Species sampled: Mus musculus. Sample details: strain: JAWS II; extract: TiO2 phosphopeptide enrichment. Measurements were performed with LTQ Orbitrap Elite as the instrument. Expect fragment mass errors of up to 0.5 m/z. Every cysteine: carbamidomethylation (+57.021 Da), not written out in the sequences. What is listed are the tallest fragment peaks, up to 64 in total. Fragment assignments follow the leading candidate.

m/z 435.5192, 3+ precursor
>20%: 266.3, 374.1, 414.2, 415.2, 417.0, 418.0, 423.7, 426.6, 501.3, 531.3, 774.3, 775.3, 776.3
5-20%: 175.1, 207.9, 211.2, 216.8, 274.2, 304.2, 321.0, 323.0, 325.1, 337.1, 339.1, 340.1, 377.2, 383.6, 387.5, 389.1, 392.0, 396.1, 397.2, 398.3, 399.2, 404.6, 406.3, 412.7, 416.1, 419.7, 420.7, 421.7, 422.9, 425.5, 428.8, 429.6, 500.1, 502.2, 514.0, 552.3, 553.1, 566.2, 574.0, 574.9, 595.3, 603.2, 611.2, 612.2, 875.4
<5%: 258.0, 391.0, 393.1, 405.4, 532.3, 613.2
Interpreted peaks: y1+ = 175.1 | y3+ = 531.3 | y3++ = 266.3 | y8++ = 603.2 | b5++ = 304.2 | b6+ = 774.3 | b2-NH3+ = 211.2 | b6-H3PO4++ = 339.1 | y3+ M+1 = 532.3 | b6+ M+1 = 775.3
Proposed peptides: {"VKVVT(ph)S(ph)IY(ph)R": "98%"}
Elemental formula: C49H88N13O22P3 | Calculated monoisotopic mass: 1303.5380 Da | Matched intensity: 19% | Bond coverage: 4 of 8 | Residues the ladder does not order: K2-T5, I7-Y8